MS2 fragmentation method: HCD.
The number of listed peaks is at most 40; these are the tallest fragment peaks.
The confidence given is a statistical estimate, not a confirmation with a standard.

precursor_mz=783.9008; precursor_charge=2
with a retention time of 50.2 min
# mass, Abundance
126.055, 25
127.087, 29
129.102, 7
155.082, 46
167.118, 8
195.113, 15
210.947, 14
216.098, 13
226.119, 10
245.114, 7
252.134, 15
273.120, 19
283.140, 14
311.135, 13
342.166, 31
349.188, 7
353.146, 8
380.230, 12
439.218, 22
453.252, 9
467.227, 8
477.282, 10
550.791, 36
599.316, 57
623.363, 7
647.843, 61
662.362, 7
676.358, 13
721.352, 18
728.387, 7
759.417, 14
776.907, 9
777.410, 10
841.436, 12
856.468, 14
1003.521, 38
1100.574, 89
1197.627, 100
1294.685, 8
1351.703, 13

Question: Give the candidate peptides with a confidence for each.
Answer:
#1 SQGPPPPGKPQGPPPQ[Deamidated] - very strong, 99%

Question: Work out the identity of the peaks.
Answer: {"245.114": "y(2)", "342.166": "y(3)", "439.218": "y(4)", "721.352": "y(7)", "1003.521": "y(10)", "1100.574": "y(11)", "550.791": "y(11)^2", "1197.627": "y(12)", "599.316": "y(12)^2", "1294.685": "y(13)", "647.843": "y(13)^2", "1351.703": "y(14)", "676.358": "y(14)^2", "216.098": "b(2)", "273.120": "b(3)", "467.227": "b(5)", "353.146": "b(4)-NH3", "127.087": "internal-GP-CO", "155.082": "internal-GP", "167.118": "internal-PP-CO", "195.113": "internal-PP", "226.119": "internal-PQ", "252.134": "internal-GPP", "283.140": "internal-QGP", "349.188": "internal-GPPP", "380.230": "internal-PPGK", "477.282": "internal-PPPGK"}

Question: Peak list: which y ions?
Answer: y2, y3, y4, y7, y10, y11, y12, y13 and y14.

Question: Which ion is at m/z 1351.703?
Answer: Assignment for m/z 1351.703: y(14), i.e. the last 14 residues (GPPPPGKPQGPPPQ), charge 1+.

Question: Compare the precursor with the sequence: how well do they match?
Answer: The theoretical value, m/z 783.8992, yields a relative error of +2.1 ppm.